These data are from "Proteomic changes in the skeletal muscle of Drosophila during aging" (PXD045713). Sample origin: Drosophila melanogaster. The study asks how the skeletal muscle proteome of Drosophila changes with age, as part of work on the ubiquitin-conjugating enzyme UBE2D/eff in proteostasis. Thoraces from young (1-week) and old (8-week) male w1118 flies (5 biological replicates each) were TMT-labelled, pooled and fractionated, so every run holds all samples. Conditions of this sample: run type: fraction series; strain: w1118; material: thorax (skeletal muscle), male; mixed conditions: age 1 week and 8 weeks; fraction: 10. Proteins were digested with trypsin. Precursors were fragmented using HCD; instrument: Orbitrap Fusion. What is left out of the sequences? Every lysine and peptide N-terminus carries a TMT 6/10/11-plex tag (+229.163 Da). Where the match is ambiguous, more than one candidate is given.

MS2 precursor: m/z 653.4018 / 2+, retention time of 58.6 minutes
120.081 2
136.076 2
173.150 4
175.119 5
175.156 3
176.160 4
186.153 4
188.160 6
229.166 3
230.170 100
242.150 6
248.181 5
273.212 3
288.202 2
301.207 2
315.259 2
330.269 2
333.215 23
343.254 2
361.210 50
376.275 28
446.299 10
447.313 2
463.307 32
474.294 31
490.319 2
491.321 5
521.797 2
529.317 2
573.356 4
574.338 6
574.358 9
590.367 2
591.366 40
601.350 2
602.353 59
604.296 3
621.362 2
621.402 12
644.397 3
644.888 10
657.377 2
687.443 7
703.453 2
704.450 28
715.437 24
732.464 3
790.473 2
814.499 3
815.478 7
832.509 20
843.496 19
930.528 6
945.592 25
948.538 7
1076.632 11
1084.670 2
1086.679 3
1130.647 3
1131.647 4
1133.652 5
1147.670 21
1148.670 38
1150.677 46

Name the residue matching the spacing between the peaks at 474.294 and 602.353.
Gap of 128.059 observed, consistent with residue mass 128.059 for glutamine (Q).

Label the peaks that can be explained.
m/z 230.170: whole tag
m/z 602.353: b_3
m/z 361.210: b_1
m/z 591.366: y_3
m/z 463.307: y_2
m/z 474.294: b_2
m/z 704.450: y_4
m/z 376.275: y_1
m/z 945.592: y_6
m/z 715.437: b_4
m/z 333.215: a_1
m/z 832.509: y_5
m/z 843.496: b_5
m/z 644.888: p-NH3^2
m/z 446.299: a_2
m/z 574.358: a_3
m/z 815.478: y_5-NH3
m/z 687.443: a_4
m/z 242.150: internal LQ
m/z 930.528: b_6
m/z 574.338: y_3-NH3
m/z 573.356: y_3-H2O
m/z 814.499: y_5-H2O
m/z 644.397: p-H2O^2

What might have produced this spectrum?
1. MLQIQSK - confident

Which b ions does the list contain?
b1, b2, b3, b4, b5 and b6.

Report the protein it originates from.
Purine-rich binding protein-alpha, isoform B (Pur-alpha, Q9V4D9), residues 48 to 54.

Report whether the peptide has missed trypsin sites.
Missed sites: 0.

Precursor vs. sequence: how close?
The theoretical m/z is 653.4019, which gives an error of -0.1 ppm.